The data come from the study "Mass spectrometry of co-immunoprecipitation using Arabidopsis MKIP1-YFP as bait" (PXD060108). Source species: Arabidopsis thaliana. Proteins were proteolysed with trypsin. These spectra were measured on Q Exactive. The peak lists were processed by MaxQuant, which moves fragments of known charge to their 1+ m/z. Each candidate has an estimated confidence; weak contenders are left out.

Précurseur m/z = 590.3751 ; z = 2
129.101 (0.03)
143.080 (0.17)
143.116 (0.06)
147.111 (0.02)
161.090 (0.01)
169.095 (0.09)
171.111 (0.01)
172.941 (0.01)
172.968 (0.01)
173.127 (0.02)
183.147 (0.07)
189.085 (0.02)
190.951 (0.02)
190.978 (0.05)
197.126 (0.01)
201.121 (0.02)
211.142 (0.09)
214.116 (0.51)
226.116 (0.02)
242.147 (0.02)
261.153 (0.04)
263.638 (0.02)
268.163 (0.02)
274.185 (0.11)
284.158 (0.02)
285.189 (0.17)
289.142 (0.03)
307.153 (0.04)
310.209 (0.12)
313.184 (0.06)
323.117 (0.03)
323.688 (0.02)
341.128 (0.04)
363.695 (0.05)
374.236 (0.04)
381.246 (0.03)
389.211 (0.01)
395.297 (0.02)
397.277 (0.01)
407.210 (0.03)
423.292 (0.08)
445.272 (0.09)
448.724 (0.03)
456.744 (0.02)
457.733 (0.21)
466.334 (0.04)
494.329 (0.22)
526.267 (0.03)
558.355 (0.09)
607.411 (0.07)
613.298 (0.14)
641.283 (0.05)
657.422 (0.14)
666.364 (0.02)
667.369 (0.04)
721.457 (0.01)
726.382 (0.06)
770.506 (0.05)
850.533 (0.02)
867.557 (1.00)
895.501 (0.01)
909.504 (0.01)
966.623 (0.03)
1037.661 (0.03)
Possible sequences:
1. AAAVPIVIAINK (confidence 99%)
Formula: C55H98N14O14 | Share of listed intensity explained: 71% | Cleavages seen: 10 of 11 | Precursor neutral mass: 1178.736 Da | Stretches of unproven order: none
Ions assigned:
y(1)-H2O	129.10
b(2)	143.08
int(AV-CO)	143.12
y(1)	147.11
int(AV)	171.11
int(PI-CO)	183.15
int(VP)	197.13
int(PI)	211.14
b(3)	214.12
int(AAV)	242.15
y(2)	261.15
int(AVP)	268.16
a(4)	285.19
int(VPI)	310.21
b(4)	313.18
y(3)	374.24
int(AVPI)	381.25
int(IVIA)	397.28
int(PIVI)	423.29
y(4)	445.27
int(PIVIA)	494.33
y(5)	558.36
int(PIVIAI)	607.41
y(6)	657.42
y(7)	770.51
y(8)-NH3	850.53
y(8)	867.56
y(9)	966.62
y(10)	1037.66